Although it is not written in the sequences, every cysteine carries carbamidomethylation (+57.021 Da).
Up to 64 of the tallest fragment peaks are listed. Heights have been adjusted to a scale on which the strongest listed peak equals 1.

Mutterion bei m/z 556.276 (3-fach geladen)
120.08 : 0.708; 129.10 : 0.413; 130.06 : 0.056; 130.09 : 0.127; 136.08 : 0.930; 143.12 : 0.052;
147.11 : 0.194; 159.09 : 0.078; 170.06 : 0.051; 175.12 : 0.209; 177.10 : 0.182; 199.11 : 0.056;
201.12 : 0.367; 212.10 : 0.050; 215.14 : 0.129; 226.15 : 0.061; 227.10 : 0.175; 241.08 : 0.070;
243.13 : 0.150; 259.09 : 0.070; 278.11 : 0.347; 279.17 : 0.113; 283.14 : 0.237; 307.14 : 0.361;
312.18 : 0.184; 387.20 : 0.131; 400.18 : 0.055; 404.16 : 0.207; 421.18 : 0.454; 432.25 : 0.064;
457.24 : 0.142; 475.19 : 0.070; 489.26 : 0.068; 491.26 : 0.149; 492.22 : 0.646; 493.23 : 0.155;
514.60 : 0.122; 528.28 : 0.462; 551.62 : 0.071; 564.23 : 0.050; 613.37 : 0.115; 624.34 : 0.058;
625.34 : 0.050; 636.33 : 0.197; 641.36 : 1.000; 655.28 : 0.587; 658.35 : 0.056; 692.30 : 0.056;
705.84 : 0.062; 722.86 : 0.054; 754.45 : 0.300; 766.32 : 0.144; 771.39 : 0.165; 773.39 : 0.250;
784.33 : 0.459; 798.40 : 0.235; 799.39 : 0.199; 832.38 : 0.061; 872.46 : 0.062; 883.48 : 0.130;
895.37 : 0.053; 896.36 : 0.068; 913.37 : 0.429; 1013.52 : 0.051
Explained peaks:
147.11 → y1
307.14 → y2
421.18 → y3
492.22 → y4
655.28 → y5
784.33 → y6
913.37 → y7
457.24 → b4
528.28 → b5
641.36 → b6
754.45 → b7
883.48 → b8
129.10 → y1-18
130.09 → y1-17
404.16 → y3-17
475.19 → y4-17
766.32 → y6-18
895.37 → y7-18
624.34 → b6-17
312.18 → b6-18^2+
613.37 → a6
215.14 → internal-LE-28
241.08 → internal-EE-18
243.13 → internal-LE
259.09 → internal-EE
400.18 → internal-NVDA
136.08 → imm. Y
Best candidate: KNVDAILEEYANCK (almost certain, 99%)
Mods: only the fixed ones | Calculated monoisotopic mass: 1665.8032 Da | Cleavages seen: 10 of 13 | From protein: Mortality factor 4-like protein 2 (MORF4L2, Q15014) | Protein positions: 153-166 | Residues the ladder does not order: K1-D4

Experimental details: Origin (species): Homo sapiens. The sample: strain: K562; treatment: none (nuclear proteome); extract: nuclear extract, FASP digest; method: label-free, SAX fractionation; fraction: SAX pH 5. Proteolysis: trypsin. Fragmentation type: HCD.